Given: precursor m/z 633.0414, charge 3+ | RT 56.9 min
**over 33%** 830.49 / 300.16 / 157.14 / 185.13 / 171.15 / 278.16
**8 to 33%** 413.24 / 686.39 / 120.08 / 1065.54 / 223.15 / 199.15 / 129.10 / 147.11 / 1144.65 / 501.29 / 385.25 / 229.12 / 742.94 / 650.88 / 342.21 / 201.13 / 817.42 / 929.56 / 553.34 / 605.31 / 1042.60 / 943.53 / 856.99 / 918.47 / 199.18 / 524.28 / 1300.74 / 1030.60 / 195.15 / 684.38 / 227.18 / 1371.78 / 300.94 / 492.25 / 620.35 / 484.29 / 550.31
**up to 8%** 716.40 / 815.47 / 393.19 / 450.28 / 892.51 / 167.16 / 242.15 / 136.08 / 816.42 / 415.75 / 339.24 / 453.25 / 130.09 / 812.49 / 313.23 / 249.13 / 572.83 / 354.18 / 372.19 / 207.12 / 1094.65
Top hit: IADLLAGVNTVPIKVDMK - very high, 99%
Mods: none
Formula: C85H149N21O25S
Monoisotopic mass: 1896.0754 Da
Precursor mass error: +14.2 ppm
Share of listed intensity explained: 67%
Cleavages seen: 15 of 17
Fragment ions: y7 at 830.49, b3 at 300.16, a2 at 157.14, b2 at 185.13, y2 at 278.16, b4 at 413.24, y13++ at 686.39, y1-H2O at 129.10, y1 at 147.11, y10 at 1144.65, a4 at 385.25, int. DL at 229.12, y14++ at 742.94, y12++ at 650.88, int. DLL at 342.21, int. TV at 201.13, y8 at 929.56, int. PIKVD at 553.34, y16++ at 856.99, int. LL-CO at 199.18, y12 at 1300.74, y9 at 1030.60, int. PIKVDM at 684.38, int. LL at 227.18, y13 at 1371.78, y4 at 492.25, y5 at 620.35, y3 at 393.19, y17++ at 892.51, int. LAG at 242.15, y7++ at 415.75, int. PIK at 339.24, y1-NH3 at 130.09, y7-H2O at 812.49, y10++ at 572.83, int. GVNT at 372.19

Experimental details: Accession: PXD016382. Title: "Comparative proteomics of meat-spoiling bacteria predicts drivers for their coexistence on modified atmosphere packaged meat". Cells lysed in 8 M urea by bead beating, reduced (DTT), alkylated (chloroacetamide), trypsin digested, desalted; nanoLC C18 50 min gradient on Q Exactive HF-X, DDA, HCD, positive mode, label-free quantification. Recorded for this sample: material: bacterial cells; medium: meat simulation medium; time: exponential growth phase. Digestion protease: trypsin. Instrument = Q Exactive HF-X; fragmentation = HCD.